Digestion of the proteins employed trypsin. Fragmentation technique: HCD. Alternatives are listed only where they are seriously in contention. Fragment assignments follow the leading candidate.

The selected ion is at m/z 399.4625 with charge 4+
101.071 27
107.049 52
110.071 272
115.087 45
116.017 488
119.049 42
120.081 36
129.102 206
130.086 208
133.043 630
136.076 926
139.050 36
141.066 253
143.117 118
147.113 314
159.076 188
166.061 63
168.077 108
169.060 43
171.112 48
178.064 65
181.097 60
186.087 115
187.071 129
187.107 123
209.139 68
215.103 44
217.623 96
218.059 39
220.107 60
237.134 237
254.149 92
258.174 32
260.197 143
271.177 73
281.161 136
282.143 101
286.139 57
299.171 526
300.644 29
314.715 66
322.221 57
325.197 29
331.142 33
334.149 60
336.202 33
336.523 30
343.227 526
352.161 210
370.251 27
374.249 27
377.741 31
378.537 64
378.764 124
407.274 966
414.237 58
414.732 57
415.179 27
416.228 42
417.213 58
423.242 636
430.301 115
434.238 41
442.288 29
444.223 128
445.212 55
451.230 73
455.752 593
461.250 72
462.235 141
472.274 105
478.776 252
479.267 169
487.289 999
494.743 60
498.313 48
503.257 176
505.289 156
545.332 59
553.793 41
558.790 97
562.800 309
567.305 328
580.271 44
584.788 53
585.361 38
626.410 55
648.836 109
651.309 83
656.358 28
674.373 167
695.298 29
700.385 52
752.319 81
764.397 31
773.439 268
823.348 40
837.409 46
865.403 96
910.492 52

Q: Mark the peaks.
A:
y1	147.113
y3	374.249
y5²⁺	322.221
y6²⁺	378.764
y7²⁺	407.274
y8²⁺	487.289
y8³⁺	325.197
y9²⁺	567.305
y9³⁺	378.537
y10²⁺	648.836
b2	186.087
b3	299.171
b4	462.235
y1-H2O	129.102
y1-NH3	130.086
y5-NH3	626.410
y6-NH3²⁺	370.251
y8-NH3²⁺	478.776
y9-NH3²⁺	558.790
b2-H2O	168.077
b2-NH3	169.060
b3-H2O	281.161
b3-NH3	282.143
b4-H2O	444.223
b4-NH3	445.212
a1	101.071
a3	271.177
a4	434.238
int GI-CO	143.117
int GI	171.112
int C[+57.0215]G	218.059
int C[+57.0215]GL	331.142
imm. C(cam)	133.043
imm. Y	136.076

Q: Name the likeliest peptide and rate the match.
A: QGIYC[+57.0215]C[+57.0215]GLLRARK
Confidence: 99%

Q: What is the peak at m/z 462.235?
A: You are looking at b4 at m/z 462.235, which corresponds to the first 4 residues (QGIY), charge 1+.

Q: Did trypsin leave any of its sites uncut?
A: Yes, 2; the enzyme did not cut after R10 and R12.